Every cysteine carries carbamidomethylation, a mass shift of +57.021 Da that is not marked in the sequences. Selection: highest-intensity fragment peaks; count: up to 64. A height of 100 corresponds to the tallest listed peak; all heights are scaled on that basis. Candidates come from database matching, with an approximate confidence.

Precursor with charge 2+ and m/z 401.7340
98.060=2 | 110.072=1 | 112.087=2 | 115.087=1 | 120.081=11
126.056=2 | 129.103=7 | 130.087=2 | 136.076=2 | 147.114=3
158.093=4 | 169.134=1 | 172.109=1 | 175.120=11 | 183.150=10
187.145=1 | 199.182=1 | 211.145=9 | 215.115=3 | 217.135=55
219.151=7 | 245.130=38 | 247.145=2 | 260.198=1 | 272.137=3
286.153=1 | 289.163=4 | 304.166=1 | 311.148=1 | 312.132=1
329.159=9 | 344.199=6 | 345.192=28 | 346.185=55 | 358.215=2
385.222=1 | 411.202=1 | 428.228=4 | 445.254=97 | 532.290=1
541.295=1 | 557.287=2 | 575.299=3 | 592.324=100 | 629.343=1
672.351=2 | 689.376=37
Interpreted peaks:
m/z 175.120: y1
m/z 289.163: y2
m/z 445.254: y3
m/z 532.290: y4
m/z 358.215: b4
m/z 158.093: y1-NH3
m/z 272.137: y2-NH3
m/z 428.228: y3-NH3
m/z 112.087: Imm-R-NH3
Peptide: KAASRNR
Certainty: about even
Observed mass: 801.453 Da

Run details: Cleaved with trypsin. Data acquired on Orbitrap Fusion Lumos.